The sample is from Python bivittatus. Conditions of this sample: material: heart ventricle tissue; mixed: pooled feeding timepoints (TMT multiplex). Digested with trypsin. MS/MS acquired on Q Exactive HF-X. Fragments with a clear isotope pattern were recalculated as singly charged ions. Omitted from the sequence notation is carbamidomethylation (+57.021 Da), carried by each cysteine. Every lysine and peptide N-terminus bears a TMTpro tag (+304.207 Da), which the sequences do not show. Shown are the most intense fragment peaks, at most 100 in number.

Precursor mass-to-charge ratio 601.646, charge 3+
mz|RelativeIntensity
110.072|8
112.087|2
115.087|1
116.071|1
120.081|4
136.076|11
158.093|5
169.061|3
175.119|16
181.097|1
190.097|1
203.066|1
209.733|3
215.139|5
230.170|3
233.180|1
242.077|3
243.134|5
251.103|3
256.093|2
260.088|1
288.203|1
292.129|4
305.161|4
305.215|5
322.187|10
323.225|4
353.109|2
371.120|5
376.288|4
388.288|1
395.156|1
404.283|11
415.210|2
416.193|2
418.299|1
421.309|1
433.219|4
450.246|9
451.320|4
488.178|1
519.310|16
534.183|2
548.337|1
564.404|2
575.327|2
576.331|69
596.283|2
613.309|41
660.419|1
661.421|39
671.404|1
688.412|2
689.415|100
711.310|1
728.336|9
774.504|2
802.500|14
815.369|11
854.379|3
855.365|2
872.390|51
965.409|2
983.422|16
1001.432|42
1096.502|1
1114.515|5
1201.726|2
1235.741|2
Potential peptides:
  VN(deam)GLIEGSDYQFR (99%)
Mods: deamidation on N2
Monoisotopic mass: 1801.9171 Da
Intensity explained: 89%
Protein match: Titin (TTN, A0A9F5I8Y1)
Measured neutral mass: 1801.916 Da
Identified fragments: [(175.119, "y1 +R"), (322.187, "y2 +F"), (450.246, "y3 +Q"), (613.309, "y4 +Y"), (728.336, "y5 +D"), (815.369, "y6 +S"), (872.390, "y7 +G"), (1001.432, "y8 +E"), (1114.515, "y9 +I"), (404.283, "b1 +V"), (519.310, "b2 +N(deam)"), (576.331, "b3 +G"), (689.415, "b4 +L"), (802.500, "b5 +I"), (158.093, "y1-NH3"), (305.161, "y2-NH3"), (433.219, "y3-NH3"), (596.283, "y4-NH3"), (711.310, "y5-NH3"), (854.379, "y7-H2O"), (855.365, "y7-NH3"), (983.422, "y8-H2O"), (1096.502, "y9-H2O"), (671.404, "b4-H2O"), (376.288, "a1"), (548.337, "a3"), (661.421, "a4"), (774.504, "a5"), (203.066, "SD internal"), (215.139, "IE-CO internal"), (242.077, "GSD-H2O internal"), (243.134, "IE internal"), (260.088, "GSD internal"), (292.129, "YQ internal"), (112.087, "immonium R-NH3"), (120.081, "immonium F"), (136.076, "immonium Y"), (305.215, "tag ion")]